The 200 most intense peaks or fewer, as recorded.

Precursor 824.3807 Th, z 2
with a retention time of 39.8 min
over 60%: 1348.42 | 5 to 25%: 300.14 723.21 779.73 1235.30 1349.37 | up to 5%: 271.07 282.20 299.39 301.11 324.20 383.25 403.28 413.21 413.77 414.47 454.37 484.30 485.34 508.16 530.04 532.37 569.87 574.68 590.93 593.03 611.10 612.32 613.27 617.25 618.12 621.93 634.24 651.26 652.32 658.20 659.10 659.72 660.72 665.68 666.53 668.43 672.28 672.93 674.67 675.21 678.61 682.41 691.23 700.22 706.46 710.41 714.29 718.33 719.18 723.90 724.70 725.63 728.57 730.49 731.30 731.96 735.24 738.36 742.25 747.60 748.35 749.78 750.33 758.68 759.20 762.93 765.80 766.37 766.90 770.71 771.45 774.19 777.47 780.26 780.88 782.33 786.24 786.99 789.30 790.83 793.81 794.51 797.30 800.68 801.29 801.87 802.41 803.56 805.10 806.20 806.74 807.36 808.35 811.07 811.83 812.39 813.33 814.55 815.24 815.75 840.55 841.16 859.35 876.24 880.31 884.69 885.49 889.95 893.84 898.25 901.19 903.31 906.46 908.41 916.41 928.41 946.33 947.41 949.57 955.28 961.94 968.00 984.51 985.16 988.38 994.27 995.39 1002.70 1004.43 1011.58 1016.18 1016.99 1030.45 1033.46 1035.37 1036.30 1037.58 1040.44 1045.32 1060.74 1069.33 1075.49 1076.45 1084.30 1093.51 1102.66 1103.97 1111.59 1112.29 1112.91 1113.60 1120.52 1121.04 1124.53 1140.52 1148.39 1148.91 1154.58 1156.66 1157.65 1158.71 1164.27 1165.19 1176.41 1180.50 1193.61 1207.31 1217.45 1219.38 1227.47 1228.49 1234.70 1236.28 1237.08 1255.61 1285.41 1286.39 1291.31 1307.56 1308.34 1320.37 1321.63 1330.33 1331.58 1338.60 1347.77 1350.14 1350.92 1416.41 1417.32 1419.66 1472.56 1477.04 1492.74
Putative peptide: GDTFSCMVGHEALPLA (very likely)
PTMs: none; Chemical formula: C71H110N18O23S2; Calculated monoisotopic mass: 1646.7433 Da; Precursor mass error: +2.2 ppm; Intensity explained: 82%; Cleavages seen: 4 of 15; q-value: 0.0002; Protein match: Immunoglobulin heavy constant alpha 1 (IGHA1, P01876); Residues: 308-323; Taxon: Homo sapiens; Termini: one end was not made by the enzyme; Order not shown by the fragments: G1-A12
Annotation:
1348.42: b13
300.14: y3
1349.37: b13 13C
779.73: b15 2+
1235.30: b12
723.21: b14 2+
413.21: y4
1236.28: b12 13C

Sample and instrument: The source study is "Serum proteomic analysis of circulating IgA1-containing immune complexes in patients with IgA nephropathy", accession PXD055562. Organism: Homo sapiens. The peptides come from proteins digested with trypsin. Instrument: LTQ Orbitrap Velos. MS2 resolution: low (0.5 m/z tolerance).